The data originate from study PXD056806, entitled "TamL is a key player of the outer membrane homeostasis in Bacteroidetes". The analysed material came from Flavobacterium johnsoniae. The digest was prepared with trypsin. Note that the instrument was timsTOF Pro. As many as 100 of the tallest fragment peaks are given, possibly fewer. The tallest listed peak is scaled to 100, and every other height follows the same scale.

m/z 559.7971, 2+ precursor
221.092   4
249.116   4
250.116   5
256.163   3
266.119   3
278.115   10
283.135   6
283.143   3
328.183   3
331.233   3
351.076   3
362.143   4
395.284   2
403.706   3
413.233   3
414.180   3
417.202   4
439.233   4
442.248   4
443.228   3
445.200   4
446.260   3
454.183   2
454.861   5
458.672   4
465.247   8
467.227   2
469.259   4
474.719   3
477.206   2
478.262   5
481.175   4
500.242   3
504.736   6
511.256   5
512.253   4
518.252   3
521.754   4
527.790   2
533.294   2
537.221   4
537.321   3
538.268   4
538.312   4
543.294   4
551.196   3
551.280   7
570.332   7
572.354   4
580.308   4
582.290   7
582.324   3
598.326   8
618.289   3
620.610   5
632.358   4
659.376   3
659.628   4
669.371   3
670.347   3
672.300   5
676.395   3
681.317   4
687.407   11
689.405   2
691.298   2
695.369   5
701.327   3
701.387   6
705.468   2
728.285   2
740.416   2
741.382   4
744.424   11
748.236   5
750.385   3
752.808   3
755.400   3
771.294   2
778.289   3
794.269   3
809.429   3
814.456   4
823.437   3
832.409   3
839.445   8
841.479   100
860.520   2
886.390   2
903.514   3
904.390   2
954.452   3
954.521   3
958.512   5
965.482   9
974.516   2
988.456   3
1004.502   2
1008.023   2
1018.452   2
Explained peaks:
250.116: a2
278.115: b2
331.233: y3
414.180: b4-H2O
446.260: y4
469.259: y9-H2O²⁺
478.262: y9²⁺
551.280: p-NH3²⁺
582.290: internal-PGQLDA
687.407: y6
744.424: y7
841.479: y8
954.452: b9-H2O
Leading candidate: YNPGQLDAIK, probability 70%; YNPGQIDAIK, probability 25%
Mass alone cannot separate the I and L versions.
Measured neutral mass: 1117.580 Da